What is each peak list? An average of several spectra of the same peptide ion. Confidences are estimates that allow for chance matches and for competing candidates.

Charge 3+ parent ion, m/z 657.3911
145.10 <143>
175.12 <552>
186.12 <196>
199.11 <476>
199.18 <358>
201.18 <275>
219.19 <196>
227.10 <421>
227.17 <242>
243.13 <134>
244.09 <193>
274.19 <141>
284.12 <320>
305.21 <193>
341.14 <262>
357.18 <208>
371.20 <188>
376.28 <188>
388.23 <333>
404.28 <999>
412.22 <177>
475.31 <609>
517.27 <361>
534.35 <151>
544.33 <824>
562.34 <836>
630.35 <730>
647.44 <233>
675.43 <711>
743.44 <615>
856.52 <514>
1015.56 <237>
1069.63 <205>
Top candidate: (+304.21)-VASLPEGGVLLLENVR, very high
Matched intensity: 92%
Order not fixed by the main ion series: P5-E6
Annotated peaks: y1 = 175.12 | y2 = 274.19 | y3 = 388.23 | y4 = 517.27 | y5 = 630.35 | y6 = 743.44 | y7 = 856.52 | y10 = 1069.63 | b1 = 404.28 | b2 = 475.31 | b3 = 562.34 | b4 = 675.43 | b8 = 1015.56 | y3-NH3 = 371.20 | b3-H2O = 544.33 | a1 = 376.28 | a3 = 534.35 | a4 = 647.44 | int(PE-CO) = 199.11 | int(LL-CO) = 199.18 | int(PE) = 227.10 | int(LL) = 227.17 | int(LE) = 243.13 | int(EN) = 244.09 | int(PEG) = 284.12 | int(PEGG) = 341.14 | int(LEN) = 357.18 | cleaved tag = 305.21

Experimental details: Sample organism: Arabidopsis thaliana. Precursors were fragmented using HCD.